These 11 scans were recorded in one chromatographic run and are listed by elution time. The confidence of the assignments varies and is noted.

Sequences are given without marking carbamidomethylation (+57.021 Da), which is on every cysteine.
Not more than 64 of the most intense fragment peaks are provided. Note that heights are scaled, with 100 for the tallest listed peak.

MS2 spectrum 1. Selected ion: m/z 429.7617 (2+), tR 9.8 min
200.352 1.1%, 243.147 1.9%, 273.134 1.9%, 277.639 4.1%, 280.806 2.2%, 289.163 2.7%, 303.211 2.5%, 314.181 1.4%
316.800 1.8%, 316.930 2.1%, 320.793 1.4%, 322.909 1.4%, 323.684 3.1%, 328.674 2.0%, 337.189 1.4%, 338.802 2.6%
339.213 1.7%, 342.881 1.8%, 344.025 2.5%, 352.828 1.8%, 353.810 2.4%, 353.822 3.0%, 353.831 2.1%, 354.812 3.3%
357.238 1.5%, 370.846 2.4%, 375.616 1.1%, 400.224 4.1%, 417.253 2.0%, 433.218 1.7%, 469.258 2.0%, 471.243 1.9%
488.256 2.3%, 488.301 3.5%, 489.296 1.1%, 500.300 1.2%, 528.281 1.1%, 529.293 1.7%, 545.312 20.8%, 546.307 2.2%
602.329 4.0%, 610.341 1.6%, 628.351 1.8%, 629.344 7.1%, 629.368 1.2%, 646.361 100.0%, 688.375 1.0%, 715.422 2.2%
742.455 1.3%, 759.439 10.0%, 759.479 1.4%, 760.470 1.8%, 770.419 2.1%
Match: VITGANKR
Confidence in the match: 0.99
Peaks accounted for:
- y2, 303.211
- y3, 417.253
- y4, 488.301
- y5, 545.312
- y6, 646.361
- y6++, 323.684
- y7, 759.439
- y3-NH3, 400.224
- y5-NH3, 528.281
- y6-H2O, 628.351
- y6-NH3, 629.344
- internal-ANK, 314.181

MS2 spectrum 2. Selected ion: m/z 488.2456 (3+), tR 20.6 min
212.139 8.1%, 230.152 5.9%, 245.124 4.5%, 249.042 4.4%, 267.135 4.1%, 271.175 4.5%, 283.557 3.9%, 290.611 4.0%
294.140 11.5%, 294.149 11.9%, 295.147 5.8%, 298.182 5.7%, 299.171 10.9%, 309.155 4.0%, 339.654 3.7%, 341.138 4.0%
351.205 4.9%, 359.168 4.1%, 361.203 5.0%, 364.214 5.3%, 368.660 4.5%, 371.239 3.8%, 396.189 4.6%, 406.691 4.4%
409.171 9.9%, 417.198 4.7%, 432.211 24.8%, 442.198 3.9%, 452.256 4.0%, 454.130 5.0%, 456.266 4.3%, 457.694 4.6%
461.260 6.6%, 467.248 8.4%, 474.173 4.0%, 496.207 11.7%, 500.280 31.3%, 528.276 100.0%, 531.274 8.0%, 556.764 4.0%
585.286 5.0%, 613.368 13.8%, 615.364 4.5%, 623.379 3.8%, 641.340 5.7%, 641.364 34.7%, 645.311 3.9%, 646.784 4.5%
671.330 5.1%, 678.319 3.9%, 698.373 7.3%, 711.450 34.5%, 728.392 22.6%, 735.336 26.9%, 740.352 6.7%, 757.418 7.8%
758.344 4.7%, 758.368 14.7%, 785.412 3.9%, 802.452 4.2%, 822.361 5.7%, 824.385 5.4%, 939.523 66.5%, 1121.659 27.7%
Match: LREELSGT(-18.01)VSDM(+15.99)K
Confidence in the match: 0.85
Alternative assignments: another sequence or form - 0.15
Peaks accounted for:
- y2, 294.149
- y3, 409.171
- y4, 496.207
- y6, 678.319
- y6++, 339.654
- y7, 735.336
- y8, 822.361
- b4, 528.276
- b5, 641.364
- b6, 728.392
- b7, 785.412
- b11++, 585.286
- y5-CH4SO, 531.274
- y7-CH4SO, 671.330
- y7-H2O++, 359.168
- y8-CH4SO, 758.368
- a3, 371.239
- a4, 500.280
- a5, 613.368
- a7, 757.418

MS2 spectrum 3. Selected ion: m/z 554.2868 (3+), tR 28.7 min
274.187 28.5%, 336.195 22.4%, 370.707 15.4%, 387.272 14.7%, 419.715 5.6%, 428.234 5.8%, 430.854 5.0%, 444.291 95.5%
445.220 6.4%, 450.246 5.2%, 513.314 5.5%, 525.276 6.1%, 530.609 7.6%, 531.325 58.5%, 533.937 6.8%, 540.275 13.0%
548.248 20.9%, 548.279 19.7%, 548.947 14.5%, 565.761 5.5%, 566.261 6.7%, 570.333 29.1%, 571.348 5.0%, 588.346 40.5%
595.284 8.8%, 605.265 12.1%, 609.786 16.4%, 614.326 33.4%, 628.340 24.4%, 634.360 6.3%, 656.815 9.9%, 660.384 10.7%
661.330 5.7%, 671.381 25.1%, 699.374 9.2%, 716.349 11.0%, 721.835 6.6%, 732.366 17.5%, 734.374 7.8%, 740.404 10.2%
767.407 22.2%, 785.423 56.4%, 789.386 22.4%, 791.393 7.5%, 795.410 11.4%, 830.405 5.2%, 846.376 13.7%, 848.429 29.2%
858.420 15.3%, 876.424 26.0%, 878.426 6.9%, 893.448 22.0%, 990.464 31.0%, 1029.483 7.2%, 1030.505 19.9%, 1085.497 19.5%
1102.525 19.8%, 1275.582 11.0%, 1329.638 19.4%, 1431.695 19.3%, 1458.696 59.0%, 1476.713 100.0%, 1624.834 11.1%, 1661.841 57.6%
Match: unknown

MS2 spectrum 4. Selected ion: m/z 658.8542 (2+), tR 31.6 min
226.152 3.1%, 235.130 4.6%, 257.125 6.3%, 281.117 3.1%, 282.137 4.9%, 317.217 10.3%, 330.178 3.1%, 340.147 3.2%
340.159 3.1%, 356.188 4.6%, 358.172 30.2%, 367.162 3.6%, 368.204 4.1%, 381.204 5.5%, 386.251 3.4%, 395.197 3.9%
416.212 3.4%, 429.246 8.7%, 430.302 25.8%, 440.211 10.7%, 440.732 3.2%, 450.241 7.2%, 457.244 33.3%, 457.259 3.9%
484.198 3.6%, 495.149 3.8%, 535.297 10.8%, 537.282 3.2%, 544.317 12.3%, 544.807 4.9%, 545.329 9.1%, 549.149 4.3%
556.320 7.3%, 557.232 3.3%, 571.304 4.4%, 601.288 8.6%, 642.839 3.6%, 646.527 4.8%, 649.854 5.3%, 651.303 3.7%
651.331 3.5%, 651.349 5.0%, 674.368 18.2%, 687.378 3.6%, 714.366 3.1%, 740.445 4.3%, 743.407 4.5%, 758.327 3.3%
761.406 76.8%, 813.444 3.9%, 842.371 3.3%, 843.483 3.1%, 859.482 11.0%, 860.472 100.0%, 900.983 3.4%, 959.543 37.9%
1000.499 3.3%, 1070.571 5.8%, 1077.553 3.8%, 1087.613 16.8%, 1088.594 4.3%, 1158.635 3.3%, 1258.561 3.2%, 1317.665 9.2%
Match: TGAQVVSEDIGIK
Confidence in the match: 0.50
Alternative assignments: TGAQVVSEDLGIK - 0.50
Peaks accounted for (best match):
- y3, 317.217
- y4, 430.302
- y5, 545.329
- y6, 674.368
- y7, 761.406
- y7++, 381.204
- y8, 860.472
- y9, 959.543
- y10, 1087.613
- y11, 1158.635
- b4, 358.172
- b5, 457.244
- b10, 1000.499
- y7-H2O, 743.407
- y10-NH3, 1070.571
- y10-H2O++, 535.297
- y11-NH3++, 571.304
- b4-H2O, 340.159
- b5-NH3, 440.211
- a4, 330.178
- a5, 429.246
- precursor-H2O++, 649.854
- internal-GAQ, 257.125

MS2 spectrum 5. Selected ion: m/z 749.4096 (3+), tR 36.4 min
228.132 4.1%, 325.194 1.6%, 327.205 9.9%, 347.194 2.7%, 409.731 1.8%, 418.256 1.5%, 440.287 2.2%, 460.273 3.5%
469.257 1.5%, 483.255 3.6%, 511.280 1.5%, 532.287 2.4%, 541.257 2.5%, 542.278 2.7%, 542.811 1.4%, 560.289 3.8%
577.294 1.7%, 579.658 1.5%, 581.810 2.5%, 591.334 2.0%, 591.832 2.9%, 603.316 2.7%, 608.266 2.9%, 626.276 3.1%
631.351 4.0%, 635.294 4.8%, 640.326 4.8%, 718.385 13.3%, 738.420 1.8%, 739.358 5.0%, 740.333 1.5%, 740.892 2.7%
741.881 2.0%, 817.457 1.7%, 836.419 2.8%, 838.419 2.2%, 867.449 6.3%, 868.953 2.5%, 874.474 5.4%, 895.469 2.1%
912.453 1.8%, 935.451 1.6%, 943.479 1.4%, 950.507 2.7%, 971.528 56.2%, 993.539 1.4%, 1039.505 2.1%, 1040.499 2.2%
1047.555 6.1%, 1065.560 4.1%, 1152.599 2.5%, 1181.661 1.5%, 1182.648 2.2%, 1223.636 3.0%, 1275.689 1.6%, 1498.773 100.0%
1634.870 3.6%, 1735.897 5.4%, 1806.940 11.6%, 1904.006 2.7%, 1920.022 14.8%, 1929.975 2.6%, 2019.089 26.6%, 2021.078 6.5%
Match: NIVIATGSEPT(-18.01)PLPGVSVDNKR
Confidence in the match: 0.30
Alternative assignments: NIVIATGS(-18.01)EPTPLPGVSVDNKR - 0.30; NIVIAT(-18.01)GSEPTPLPGVSVDNKR - 0.15; NIVIATGSE(-18.01)PTPLPGVSVDNKR - 0.10
Peaks accounted for (best match):
- y4, 532.287
- y5, 631.351
- y6, 718.385
- y7, 817.457
- y8, 874.474
- y9, 971.528
- y10++, 542.811
- y11, 1181.661
- y11++, 591.334
- y16, 1634.870
- y17, 1735.897
- y18, 1806.940
- y19, 1920.022
- y20, 2019.089
- b2, 228.132
- b3, 327.205
- b4, 440.287
- b11, 1065.560
- b13, 1275.689
- y18-NH3++, 895.469
- b8-H2O, 738.420
- b9-H2O, 867.449
- b11-H2O, 1047.555
- y11++ 13C, 591.832

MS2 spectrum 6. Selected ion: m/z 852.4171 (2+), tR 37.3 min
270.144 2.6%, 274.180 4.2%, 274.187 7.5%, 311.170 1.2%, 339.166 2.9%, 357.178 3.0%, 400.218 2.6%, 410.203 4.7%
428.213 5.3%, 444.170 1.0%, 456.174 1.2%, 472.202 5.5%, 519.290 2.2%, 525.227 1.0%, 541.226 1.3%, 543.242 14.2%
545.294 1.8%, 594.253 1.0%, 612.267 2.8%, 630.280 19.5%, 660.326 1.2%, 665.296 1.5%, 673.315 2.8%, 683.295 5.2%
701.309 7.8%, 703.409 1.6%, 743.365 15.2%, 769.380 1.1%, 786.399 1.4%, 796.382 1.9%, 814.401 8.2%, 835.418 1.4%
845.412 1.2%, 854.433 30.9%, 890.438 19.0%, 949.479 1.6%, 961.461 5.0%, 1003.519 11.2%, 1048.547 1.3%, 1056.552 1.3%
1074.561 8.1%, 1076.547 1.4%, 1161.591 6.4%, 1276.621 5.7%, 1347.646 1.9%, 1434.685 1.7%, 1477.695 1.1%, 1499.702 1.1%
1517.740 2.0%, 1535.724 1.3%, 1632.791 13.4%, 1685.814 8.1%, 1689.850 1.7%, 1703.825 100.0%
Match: APTSADSALFLSN(-17.03)GDVR
Confidence in the match: 0.65
Alternative assignments: another sequence or form - 0.35
Peaks accounted for:
- y2, 274.187
- y7, 743.365
- y8, 890.438
- y9, 1003.519
- y12, 1276.621
- y13, 1347.646
- y14, 1434.685
- y15, 1535.724
- y16, 1632.791
- b3, 270.144
- b4, 357.178
- b5, 428.213
- b6, 543.242
- b7, 630.280
- b8, 701.309
- b9, 814.401
- b10, 961.461
- b11, 1074.561
- b12, 1161.591
- y15-H2O, 1517.740
- b4-H2O, 339.166
- b5-H2O, 410.203
- b6-H2O, 525.227
- b7-H2O, 612.267
- b8-H2O, 683.295
- b9-H2O, 796.382
- b11-H2O, 1056.552
- a5, 400.218
- a8, 673.315
- a9, 786.399
- precursor, 1703.825
- internal-PTSAD, 472.202

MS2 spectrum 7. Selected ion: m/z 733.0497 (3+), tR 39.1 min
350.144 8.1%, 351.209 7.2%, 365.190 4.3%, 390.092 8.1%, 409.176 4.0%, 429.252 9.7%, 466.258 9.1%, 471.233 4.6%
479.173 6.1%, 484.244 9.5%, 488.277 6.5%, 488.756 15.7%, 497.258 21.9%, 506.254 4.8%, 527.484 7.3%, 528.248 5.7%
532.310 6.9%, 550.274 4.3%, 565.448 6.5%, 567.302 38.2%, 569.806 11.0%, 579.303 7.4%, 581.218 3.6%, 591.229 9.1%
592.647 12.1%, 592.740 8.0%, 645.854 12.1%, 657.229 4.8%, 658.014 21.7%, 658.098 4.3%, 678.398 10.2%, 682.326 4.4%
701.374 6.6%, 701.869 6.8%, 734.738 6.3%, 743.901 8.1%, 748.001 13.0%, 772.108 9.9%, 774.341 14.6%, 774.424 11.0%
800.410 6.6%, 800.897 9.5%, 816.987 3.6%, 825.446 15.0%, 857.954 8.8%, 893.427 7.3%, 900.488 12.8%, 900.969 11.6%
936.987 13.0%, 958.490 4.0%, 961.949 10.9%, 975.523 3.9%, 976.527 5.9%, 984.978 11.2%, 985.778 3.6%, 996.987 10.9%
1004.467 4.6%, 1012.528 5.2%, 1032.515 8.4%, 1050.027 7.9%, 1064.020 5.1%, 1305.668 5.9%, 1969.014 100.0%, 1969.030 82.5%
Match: VEPASLDQLLHPTIDPSAHR picked at isotope +1
Confidence in the match: 0.75
Alternative assignments: VEPASLDQ(+0.98)LLHPTIDPSAHR - 0.10; another sequence or form - 0.15
Peaks accounted for (best match):
- y5, 567.302
- y6, 682.326
- y9++, 497.258
- y14++, 800.410
- y16++, 900.488
- b5, 484.244
- b13++, 701.374
- y5-NH3, 550.274
- y18-H2O++, 975.523
- b6-H2O, 579.303

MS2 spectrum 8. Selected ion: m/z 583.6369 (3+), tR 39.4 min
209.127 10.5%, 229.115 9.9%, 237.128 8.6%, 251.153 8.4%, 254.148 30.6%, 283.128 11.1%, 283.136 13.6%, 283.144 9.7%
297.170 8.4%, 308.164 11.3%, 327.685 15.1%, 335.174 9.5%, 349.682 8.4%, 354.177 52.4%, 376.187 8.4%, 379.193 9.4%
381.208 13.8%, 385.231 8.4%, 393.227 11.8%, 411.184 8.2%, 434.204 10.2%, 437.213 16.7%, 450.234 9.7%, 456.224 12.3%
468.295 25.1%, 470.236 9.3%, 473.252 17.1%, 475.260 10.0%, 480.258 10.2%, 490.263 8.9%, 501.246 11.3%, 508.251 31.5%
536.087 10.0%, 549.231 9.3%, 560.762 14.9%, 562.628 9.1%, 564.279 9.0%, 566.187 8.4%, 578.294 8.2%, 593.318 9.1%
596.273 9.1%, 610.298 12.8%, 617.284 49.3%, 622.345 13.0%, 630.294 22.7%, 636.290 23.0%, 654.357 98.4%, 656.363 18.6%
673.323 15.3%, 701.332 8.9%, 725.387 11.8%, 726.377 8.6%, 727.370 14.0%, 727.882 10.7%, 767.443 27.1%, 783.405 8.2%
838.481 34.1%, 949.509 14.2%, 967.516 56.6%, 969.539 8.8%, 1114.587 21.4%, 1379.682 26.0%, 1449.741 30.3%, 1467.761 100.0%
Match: GE(-18.01)LPANAFEALDAHIAK
Confidence in the match: 0.65
Alternative assignments: another sequence or form - 0.35
Peaks accounted for:
- y4, 468.295
- y6, 654.357
- y6++, 327.685
- y7, 767.443
- y8, 838.481
- y9, 967.516
- y10, 1114.587
- y11++, 593.318
- y14, 1467.761
- b4, 379.193
- b5, 450.234
- b6, 564.279
- y9-H2O, 949.509
- y9-H2O++, 475.260
- y14-H2O, 1449.741
- y14-H2O++, 725.387
- b14-NH3++, 701.332
- a3, 254.148
- internal-PANA, 354.177
- internal-AHIA, 393.227
- internal-LDAH, 437.213
- internal-PANAF, 501.246

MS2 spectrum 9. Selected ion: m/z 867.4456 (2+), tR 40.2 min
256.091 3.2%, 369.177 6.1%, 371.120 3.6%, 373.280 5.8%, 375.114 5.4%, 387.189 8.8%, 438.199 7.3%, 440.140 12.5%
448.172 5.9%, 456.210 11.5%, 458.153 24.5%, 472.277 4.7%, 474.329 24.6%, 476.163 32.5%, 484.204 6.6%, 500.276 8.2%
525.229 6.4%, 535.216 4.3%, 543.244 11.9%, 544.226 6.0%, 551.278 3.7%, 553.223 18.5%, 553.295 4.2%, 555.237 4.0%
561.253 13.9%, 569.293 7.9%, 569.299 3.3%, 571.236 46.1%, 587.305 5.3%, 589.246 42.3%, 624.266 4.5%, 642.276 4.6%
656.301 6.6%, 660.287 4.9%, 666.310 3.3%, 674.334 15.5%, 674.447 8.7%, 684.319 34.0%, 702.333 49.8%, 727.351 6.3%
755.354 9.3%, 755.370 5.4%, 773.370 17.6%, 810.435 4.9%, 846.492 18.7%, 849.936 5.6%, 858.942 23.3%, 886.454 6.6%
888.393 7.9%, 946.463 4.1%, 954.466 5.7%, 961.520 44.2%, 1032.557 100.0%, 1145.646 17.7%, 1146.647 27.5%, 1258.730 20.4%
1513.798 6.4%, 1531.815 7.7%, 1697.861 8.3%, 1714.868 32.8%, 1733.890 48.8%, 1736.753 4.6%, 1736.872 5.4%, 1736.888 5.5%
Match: DSN(+0.98)GTLLADGDTVTLIK
Confidence in the match: 0.95
Peaks accounted for:
- y3, 373.280
- y4, 474.329
- y6, 674.447
- y8, 846.492
- y9, 961.520
- y10, 1032.557
- y11, 1145.646
- y12, 1258.730
- y15, 1531.815
- b4, 375.114
- b5, 476.163
- b6, 589.246
- b7, 702.333
- b8, 773.370
- b9, 888.393
- y15-H2O, 1513.798
- b5-H2O, 458.153
- b6-H2O, 571.236
- b7-H2O, 684.319
- b8-H2O, 755.354
- a6, 561.253
- a7, 674.334
- precursor, 1733.890
- internal-N(+0.98)GTL, 387.189

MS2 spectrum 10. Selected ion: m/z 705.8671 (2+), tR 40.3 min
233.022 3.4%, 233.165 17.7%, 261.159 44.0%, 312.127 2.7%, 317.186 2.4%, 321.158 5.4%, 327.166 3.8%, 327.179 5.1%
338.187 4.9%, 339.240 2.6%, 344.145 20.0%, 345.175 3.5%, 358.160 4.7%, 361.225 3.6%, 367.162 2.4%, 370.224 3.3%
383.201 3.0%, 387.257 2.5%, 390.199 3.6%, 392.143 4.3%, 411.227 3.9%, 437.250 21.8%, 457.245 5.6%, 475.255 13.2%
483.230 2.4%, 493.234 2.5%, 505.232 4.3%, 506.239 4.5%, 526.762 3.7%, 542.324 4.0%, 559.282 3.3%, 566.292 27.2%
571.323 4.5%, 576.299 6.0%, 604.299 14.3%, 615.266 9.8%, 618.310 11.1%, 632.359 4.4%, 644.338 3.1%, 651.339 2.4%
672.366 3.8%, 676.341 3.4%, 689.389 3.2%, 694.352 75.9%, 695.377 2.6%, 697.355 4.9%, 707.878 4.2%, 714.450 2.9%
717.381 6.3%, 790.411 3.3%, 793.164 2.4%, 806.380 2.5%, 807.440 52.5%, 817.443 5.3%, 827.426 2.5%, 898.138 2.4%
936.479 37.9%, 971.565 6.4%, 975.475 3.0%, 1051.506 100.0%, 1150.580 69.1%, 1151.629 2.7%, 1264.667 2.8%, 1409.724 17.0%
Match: FLVDEIQEVYR
Confidence in the match: 0.99
Peaks accounted for:
- y2, 338.187
- y3, 437.250
- y4, 566.292
- y5, 694.352
- y6, 807.440
- y7, 936.479
- y8, 1051.506
- y9, 1150.580
- b2, 261.159
- b4, 475.255
- b5, 604.299
- b6, 717.381
- y2-NH3, 321.158
- y5-H2O, 676.341
- y6-NH3, 790.411
- b4-H2O, 457.245
- b7-H2O, 827.426
- a2, 233.165
- a5, 576.299
- a6, 689.389
- precursor-NH3++, 697.355
- internal-VDE, 344.145
- internal-DEI, 358.160

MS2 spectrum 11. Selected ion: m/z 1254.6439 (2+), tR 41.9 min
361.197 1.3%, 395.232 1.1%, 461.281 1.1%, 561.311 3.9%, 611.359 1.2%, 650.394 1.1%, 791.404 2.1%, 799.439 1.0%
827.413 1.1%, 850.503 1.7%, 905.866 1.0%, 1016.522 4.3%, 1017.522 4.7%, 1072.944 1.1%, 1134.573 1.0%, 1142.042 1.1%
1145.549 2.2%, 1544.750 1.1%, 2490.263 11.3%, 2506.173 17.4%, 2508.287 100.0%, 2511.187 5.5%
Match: VLDGAVT(-18.01)VLDGNAGVEPQTETVWR
Confidence in the match: 0.20
Alternative assignments: VLD(-18.01)GAVTVLDGNAGVEPQTETVWR - 0.10; another sequence or form - 0.70
Peaks accounted for (best match):
- y2, 361.197
- y4, 561.311
- y6, 791.404
- y8, 1016.522
- y9, 1145.549
- b9, 850.503
- y8 13C, 1017.522

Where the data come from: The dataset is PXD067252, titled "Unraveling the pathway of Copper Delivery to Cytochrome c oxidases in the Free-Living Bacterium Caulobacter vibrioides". Sample organism: Caulobacter vibrioides NA1000. The sample: strain: NA1000; material: whole cells. Proteins were subjected to digestion with trypsin. Spectra from timsTOF Pro.